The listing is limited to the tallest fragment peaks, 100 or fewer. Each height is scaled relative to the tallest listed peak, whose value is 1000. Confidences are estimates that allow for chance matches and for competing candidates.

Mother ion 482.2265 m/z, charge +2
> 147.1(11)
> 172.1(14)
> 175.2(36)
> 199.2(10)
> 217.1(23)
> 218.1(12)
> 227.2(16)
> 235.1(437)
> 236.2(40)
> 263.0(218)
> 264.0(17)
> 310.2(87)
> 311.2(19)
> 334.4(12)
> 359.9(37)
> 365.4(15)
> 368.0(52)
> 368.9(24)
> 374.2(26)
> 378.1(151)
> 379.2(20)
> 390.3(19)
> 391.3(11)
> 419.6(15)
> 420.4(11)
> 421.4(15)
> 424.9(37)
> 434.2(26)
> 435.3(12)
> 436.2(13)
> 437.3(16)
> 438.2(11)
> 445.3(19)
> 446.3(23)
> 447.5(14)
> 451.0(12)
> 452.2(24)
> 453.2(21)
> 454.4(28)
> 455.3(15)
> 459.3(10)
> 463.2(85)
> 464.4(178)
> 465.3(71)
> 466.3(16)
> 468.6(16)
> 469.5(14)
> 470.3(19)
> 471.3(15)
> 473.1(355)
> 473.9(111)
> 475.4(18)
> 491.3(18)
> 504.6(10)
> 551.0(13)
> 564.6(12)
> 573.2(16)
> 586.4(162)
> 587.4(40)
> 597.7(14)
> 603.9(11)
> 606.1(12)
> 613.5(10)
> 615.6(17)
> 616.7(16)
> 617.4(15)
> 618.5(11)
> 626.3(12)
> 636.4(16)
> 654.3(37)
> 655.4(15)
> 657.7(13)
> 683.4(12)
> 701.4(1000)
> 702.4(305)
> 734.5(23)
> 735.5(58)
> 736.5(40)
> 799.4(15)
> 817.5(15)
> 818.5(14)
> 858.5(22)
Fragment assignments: y2 (310.2), y4 (586.4), y5 (701.4), y6^2+ (424.9), b2 (263.0), b3 (378.1), b5 (654.3), a2 (235.1), a4 (463.2), b3 isotope (379.2), y4 isotope (587.4), b5 isotope (655.4), y5 isotope (702.4)
Top candidate: DFDLYYK - very strong, 99%
Theoretical neutral mass: 962.4385 Da
Mass error: -0.1 ppm
Matched intensity: 58%
Cleavages seen: 4 of 6

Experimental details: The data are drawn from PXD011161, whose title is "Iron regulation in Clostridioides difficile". Sample from Clostridioides difficile 050-P50-2011. The sample: material: cells (cytoplasmic proteome); genotype: wild type; treatment: low iron; dose: 0.2 µM iron; time: exponential growth phase; medium: Clostridium difficile minimal medium (CDMM). The protein sample was treated with trypsin for digestion. Measured on LTQ Orbitrap Elite (CID). Fragments were measured at unit resolution, so match them within 0.5 m/z.